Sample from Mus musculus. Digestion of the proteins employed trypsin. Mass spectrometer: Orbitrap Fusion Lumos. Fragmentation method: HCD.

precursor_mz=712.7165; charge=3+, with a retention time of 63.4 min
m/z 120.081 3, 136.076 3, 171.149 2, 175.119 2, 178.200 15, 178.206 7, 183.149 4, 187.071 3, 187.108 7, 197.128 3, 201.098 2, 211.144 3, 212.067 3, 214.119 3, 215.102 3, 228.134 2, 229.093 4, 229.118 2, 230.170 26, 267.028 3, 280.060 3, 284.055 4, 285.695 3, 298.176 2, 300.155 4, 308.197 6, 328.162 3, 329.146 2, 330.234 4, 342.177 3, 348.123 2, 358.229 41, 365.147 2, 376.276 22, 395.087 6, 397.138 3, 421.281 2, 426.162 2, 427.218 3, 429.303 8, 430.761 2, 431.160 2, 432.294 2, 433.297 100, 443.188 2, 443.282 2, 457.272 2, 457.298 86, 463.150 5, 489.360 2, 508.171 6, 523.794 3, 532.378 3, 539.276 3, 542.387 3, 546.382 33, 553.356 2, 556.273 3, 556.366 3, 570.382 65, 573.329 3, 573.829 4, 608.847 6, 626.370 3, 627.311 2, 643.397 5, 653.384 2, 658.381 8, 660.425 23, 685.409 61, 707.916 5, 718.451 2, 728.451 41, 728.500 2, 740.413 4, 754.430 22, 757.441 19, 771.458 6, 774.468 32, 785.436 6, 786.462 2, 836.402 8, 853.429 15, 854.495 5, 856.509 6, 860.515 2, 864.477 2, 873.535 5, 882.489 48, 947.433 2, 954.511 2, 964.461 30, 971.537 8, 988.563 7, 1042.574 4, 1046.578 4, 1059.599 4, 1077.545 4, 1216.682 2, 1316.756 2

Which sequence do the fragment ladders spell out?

For precursor m/z 712.7165 and charge 3+: neutral mass 2135.128 Da.

From a start of water plus a proton (19.018), the y ions read from the C-terminal end:
y1 376.276: +357.258 = K(+229.16)
y2 433.297: +57.021 = G
y3 546.382: +113.085 = L/I
y4 660.425: +114.043 = N
y5 774.468: +114.043 = N
y6 873.535: +99.067 = V
y7 988.563: +115.028 = D
y8 1059.599: +71.036 = A
Delta mass, final y ion to intact peptide (MH+): 1076.54 = residues left unassigned

b series, read from the N-terminus, starting from a proton (1.007):
b1 358.229: +357.222 = Q with the terminal +229.16
b2 457.298: +99.069 = V
b3 570.382: +113.084 = L/I
b4 685.409: +115.027 = D
b5 836.402: +150.993 = C(+47.98)
b6 964.461: +128.059 = Q
b7 1077.545: +113.084 = L/I

The peptide [TMT6plex]-QVIDC[Trioxidation]QLADVNNLGK[TMT6plex] is the match, with a theoretical mass of 2135.130 Da. The steps do not tell L from I, so the letters chosen there are not shown by the ladders.

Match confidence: 90%
Identified fragments: 433.297 is y2, 457.298 is b2, 570.382 is b3, 685.409 is b4, 358.229 is b1, 546.382 is y3, 774.468 is y5, 964.461 is b6, 230.170 is cleaved tag, 660.425 is y4, 376.276 is y1, 757.441 is y5-NH3, 836.402 is b5, 429.303 is a2, 971.537 is y7-NH3, 187.108 is internal DV-CO, 988.563 is y7, 395.087 is internal DC[Trioxidation]Q, 856.509 is y6-NH3, 508.171 is internal IDC[Trioxidation]Q, 643.397 is y4-NH3, 873.535 is y6, 330.234 is a1, 1077.545 is b7, 229.093 is internal NN, 300.155 is internal LAD, 1042.574 is y8-NH3, 1059.599 is y8, 542.387 is a3, 342.177 is internal NNL, 214.119 is internal VN, 280.060 is internal C[Trioxidation]Q, 267.028 is internal DC[Trioxidation], 328.162 is internal VNN, 215.102 is internal DV, 187.071 is internal AD, 229.118 is internal ID, 947.433 is b6-NH3, 228.134 is internal NL, 443.188 is internal DVNN, 329.146 is internal DVN, 553.356 is b3-NH3, 201.098 is internal NN-CO